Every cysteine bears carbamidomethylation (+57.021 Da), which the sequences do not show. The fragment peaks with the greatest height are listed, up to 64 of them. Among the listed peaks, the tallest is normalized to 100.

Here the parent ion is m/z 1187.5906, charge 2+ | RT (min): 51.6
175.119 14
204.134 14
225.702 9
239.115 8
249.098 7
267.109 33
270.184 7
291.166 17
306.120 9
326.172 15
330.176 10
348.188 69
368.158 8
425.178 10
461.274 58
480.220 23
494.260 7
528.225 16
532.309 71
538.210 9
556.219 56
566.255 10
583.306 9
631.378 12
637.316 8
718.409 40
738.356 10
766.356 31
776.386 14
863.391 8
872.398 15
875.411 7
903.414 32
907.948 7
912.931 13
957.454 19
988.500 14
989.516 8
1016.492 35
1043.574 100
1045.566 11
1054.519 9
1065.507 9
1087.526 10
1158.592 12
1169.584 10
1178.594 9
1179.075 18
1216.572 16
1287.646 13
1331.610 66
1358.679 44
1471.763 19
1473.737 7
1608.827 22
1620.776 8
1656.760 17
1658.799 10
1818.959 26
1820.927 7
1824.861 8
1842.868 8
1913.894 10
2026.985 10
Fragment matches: 204.134 -> y2 +GK; 291.166 -> y3 +S; 348.188 -> y4 +G; 461.274 -> y5 +L; 532.309 -> y6 +A; 631.378 -> y7 +V; 718.409 -> y8 +S; 1043.574 -> y11 +PLD; 1158.592 -> y12 +D; 1287.646 -> y13 +E; 1358.679 -> y14 +A; 1471.763 -> y15 +I; 1608.827 -> y16 +H; 1818.959 -> y18 +PI; 267.109 -> b2 +HE; 368.158 -> b3 +T; 425.178 -> b4 +G; 556.219 -> b5 +M; 766.356 -> b7 +PI; 903.414 -> b8 +H; 1016.492 -> b9 +I; 1087.526 -> b10 +A; 1216.572 -> b11 +E; 1331.610 -> b12 +D; 1656.760 -> b15 +PLD; 872.398 -> b16++ +S; 1842.868 -> b17 +V; 1913.894 -> b18 +A; 957.454 -> b18++; 2026.985 -> b19 +L; 330.176 -> y4-H2O; 249.098 -> b2-H2O; 538.210 -> b5-H2O; 863.391 -> b16-H2O++; 1824.861 -> b17-H2O; 912.931 -> b17-H2O++; 239.115 -> a2; 528.225 -> a5; 738.356 -> a7; 988.500 -> a9; 1178.594 -> precursor-H2O++; 1179.075 -> precursor-NH3++; 326.172 -> int(DPL); 583.306 -> int(PLDSVA)
Proposed peptides: {"HETGMPIHIAEDPLDSVALGSGK": "near certain, 99%"}
Modified residues: none | Molecular formula: C102H164N28O35S | Calculated monoisotopic mass: 2373.1635 Da | Precursor error: +1.3 ppm | Matched intensity: 84% | Backbone bonds with an ion: 17 of 22 | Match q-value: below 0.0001

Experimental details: The sample was prepared from Streptomyces peucetius subsp. caesius. Peptides were generated by digestion with trypsin. Fragment spectra were generated by HCD and measured on Q Exactive HF.